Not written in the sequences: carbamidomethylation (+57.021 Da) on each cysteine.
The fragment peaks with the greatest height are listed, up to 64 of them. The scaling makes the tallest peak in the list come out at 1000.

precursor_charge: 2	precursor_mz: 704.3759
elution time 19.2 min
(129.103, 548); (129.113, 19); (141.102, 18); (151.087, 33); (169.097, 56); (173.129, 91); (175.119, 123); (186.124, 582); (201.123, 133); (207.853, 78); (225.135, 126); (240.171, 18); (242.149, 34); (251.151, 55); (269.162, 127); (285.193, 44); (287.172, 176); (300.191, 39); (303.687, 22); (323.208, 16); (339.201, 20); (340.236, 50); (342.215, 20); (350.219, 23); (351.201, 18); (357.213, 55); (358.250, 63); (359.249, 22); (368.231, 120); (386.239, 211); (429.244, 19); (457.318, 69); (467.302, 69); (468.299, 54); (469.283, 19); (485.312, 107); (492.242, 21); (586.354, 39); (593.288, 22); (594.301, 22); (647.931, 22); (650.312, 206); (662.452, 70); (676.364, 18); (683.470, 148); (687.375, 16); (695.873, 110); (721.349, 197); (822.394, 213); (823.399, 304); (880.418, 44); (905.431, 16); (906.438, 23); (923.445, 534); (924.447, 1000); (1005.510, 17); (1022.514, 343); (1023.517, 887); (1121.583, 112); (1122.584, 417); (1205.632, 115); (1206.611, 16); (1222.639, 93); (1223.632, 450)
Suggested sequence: GKTVVTTAGTTSER
Conf.: 0.99
Mods: none | Formula: C57H102N18O23 | Calculated mass: 1406.7365 Da | Precursor mass error: +0.5 ppm | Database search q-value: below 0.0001 | Precursor neutral mass: 1406.737 Da
Matched peaks:
m/z 129.11: immonium R
m/z 169.10: b2-NH3
m/z 175.12: y1
m/z 186.12: b2
m/z 269.16: b3-H2O
m/z 287.17: b3
m/z 300.19: int. TVV
m/z 368.23: b4-H2O
m/z 386.24: b4
m/z 467.30: b5-H2O
m/z 485.31: b5
m/z 492.24: y4
m/z 586.35: b6
m/z 593.29: y5
m/z 650.31: y6
m/z 721.35: y7
m/z 822.39: y8
m/z 905.43: y9-H2O
m/z 923.45: y9
m/z 1022.51: y10
m/z 1121.58: y11
m/z 1222.64: y12

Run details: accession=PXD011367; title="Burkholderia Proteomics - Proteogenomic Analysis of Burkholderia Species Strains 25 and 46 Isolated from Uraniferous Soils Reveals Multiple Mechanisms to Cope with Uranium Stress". The specimen is from Burkholderia sp. H5.7(2011). The sample: strain: SRS-46; genome: SAMN08567954; material: cells; treatment: untreated (no uranium); dose: 0 µM uranium; time: 1 day; medium: 4 M medium with 0.04% yeast extract. Protease used: trypsin. Mass spectrometer: Q Exactive.